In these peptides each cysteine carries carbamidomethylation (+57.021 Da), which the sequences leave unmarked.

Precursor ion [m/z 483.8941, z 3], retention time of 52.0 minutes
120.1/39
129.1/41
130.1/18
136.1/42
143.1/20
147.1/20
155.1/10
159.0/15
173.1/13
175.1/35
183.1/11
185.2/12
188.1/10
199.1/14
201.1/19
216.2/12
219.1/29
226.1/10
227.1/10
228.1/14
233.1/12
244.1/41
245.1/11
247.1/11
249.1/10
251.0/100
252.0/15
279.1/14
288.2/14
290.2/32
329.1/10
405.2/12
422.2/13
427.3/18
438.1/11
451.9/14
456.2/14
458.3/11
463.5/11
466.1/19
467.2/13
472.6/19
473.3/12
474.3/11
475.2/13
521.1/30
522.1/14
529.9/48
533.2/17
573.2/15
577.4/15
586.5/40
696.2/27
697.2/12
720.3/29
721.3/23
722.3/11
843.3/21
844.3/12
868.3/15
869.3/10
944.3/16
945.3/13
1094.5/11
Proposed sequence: DYINTFYKDDR - 99%
PTMs: none; Monoisotopic mass: 1448.6572 Da; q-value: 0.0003
Peak identities: 251.0 is a2, 529.9 is y8++, 136.1 is imm. Y, 586.5 is y9++, 120.1 is imm. F, 175.1 is y1, 290.2 is y2, 696.2 is y5, 843.3 is y6, 472.6 is y7++, 533.2 is y4, 944.3 is y7, 279.1 is b2, 422.2 is y6++, 697.2 is y5 isotope, 405.2 is y3, 844.3 is y6 isotope

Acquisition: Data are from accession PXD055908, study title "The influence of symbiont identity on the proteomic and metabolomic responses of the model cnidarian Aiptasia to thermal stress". Species sampled: Exaiptasia diaphana. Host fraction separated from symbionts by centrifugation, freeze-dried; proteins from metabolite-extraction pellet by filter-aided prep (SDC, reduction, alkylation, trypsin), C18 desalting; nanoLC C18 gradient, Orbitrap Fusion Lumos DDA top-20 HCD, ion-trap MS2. Sample details: material: host tissue fraction (symbionts removed). Enzymatic digestion was performed using trypsin. Run on Orbitrap Fusion Lumos, fragmented with HCD. Fragment tolerance: 0.5 m/z.